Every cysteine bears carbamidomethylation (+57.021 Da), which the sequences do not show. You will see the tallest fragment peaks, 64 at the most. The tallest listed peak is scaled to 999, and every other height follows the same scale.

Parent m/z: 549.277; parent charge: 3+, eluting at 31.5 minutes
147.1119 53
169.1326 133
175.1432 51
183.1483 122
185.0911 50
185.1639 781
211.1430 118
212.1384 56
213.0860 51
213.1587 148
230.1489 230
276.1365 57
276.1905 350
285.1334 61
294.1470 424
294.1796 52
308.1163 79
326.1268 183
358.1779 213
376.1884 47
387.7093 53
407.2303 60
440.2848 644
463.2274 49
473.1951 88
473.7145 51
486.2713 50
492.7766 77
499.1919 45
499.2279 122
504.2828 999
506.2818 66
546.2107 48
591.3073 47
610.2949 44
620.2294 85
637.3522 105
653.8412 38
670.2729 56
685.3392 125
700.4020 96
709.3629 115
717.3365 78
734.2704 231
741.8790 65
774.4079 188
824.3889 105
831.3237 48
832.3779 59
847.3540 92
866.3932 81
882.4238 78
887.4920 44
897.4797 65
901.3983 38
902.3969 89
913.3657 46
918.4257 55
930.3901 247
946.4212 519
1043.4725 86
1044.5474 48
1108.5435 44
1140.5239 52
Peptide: VIGMHFM(+15.99)NPVPIM(+15.99)K [confident, 98%]
PTMs: oxidation on M7 and oxidation on M13; Monoisotopic mass: 1644.8190 Da; Explained intensity: 65%; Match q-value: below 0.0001; Order not shown by the fragments: V1-I2, G3-H5
Annotated peaks: 147.11: y1; 183.15: internal-PI-CO; 185.16: a2; 211.14: internal-PI; 213.16: b2; 230.15: y2-CH4SO; 276.14: y2-H2O; 285.13: internal-HF; 294.15: y2; 294.18: internal-PVP; 326.13: internal-GMH; 358.18: internal-PIM(+15.99); 407.23: y3; 440.28: y4-CH4SO; 473.20: internal-GMHF; 473.71: b8++; 486.27: y4-H2O; 504.28: y4; 546.21: internal-HFM(+15.99)N; 685.34: b6; 700.40: y6; 717.34: y12++; 832.38: b7; 882.42: b8-CH4SO; 897.48: y8-CH4SO; 918.43: a8; 946.42: b8; 1043.47: b9; 1044.55: y9-CH4SO; 1108.54: y9

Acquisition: Organism(s): Flavobacterium johnsoniae UW101. Sample conditions: strain: UW101; material: soluble fraction; extract: SDS-PAGE gel bands, trypsin digest. The proteins underwent trypsin digestion. Tandem mass spectra were obtained on Orbitrap Fusion Lumos.